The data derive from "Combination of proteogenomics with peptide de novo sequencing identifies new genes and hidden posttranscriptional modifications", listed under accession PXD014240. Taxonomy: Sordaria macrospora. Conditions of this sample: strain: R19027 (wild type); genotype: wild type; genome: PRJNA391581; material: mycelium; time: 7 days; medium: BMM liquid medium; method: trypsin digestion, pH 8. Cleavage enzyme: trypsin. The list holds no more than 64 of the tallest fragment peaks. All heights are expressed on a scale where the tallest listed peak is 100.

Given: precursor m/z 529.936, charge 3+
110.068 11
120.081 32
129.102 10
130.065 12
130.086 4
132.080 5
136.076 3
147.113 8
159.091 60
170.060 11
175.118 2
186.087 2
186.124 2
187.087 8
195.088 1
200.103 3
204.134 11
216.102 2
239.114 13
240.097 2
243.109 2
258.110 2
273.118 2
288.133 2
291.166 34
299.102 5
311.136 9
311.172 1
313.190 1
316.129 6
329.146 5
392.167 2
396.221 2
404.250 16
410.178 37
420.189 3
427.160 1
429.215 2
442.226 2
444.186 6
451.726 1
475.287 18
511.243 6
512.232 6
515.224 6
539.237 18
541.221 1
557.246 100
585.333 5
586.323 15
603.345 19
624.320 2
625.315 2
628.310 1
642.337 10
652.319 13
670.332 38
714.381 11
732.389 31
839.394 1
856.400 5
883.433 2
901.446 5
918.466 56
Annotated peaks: {"147.113": "y1", "204.134": "y2", "291.166": "y3", "404.250": "y4", "475.287": "y5", "603.345": "y6", "732.389": "y7", "918.466": "y8", "239.114": "b2", "410.178": "b4", "557.246": "b5", "670.332": "b6", "129.102": "y1-H2O", "130.086": "y1-NH3", "186.124": "y2-H2O", "585.333": "y6-H2O", "586.323": "y6-NH3", "714.381": "y7-H2O", "901.446": "y8-NH3", "392.167": "b4-H2O", "539.237": "b5-H2O", "652.319": "b6-H2O", "642.337": "a6", "200.103": "int. QA", "240.097": "int. EQ-H2O", "258.110": "int. EQ", "273.118": "int. TGN", "288.133": "int. WE-CO", "311.136": "int. EQA-H2O", "316.129": "int. WE", "329.146": "int. EQA", "420.189": "int. TGNF", "429.215": "int. IWE", "442.226": "int. EQAL", "444.186": "int. WEQ", "515.224": "int. WEQA", "120.081": "imm. F", "159.091": "imm. W"}
Putative peptide: HTGNFIWEQALSGK
Conf.: 0.99
Molecular formula: C72H106N20O21 | Share of listed intensity explained: 86% | Backbone bonds with an ion: 11 of 13 | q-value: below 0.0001 | From protein: Uncharacterized protein (SMACR_04104, A0A8S8ZM14) | Taxon: Sordaria macrospora | Neutral mass: 1586.786 Da | Stretches of unproven order: H1-T2, G3-N4